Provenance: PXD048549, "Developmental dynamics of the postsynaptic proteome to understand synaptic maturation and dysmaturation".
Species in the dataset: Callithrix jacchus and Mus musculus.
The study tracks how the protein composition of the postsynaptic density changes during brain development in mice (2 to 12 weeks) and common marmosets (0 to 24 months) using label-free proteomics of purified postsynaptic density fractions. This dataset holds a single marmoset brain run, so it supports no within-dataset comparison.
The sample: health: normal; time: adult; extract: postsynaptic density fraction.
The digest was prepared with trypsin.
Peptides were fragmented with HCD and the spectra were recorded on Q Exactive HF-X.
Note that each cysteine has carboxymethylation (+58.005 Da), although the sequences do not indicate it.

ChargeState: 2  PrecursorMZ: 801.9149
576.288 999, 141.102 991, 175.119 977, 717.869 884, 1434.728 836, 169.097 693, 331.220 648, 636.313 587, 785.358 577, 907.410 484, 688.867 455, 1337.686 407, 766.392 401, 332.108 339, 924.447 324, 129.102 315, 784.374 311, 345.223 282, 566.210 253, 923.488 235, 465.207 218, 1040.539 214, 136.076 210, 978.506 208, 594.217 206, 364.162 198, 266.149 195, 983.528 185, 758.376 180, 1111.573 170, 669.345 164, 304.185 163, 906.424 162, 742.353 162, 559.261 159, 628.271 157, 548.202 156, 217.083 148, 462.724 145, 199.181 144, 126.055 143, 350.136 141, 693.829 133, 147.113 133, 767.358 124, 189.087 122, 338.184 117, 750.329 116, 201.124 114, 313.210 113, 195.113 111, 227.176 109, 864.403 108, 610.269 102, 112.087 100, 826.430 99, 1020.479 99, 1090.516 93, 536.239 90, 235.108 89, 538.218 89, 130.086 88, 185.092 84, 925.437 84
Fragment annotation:
  175.119 y1
  345.223 y3
  983.528 y9
  1040.539 y10
  1111.573 y11
  1337.686 y13
  669.345 y13++
  1434.728 y14
  717.869 y14++
  766.392 y15++
  169.097 b2
  266.149 b3
  141.102 a2
  112.087 immonium R-NH3
Candidate: APPPEAGPQGLQDLGR
Estimated confidence: firm
Modified residues: none | Molecular formula: C69H111N21O23 | Theoretical neutral mass: 1601.8162 Da | Error: -0.6 ppm | Explained intensity: 38% | Bonds covered: 8 of 15 | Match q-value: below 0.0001 | Organism: Callithrix jacchus | Observed mass: 1601.815 Da | Order not fixed by the main ion series: P4-E5, P8-D13, L14-G15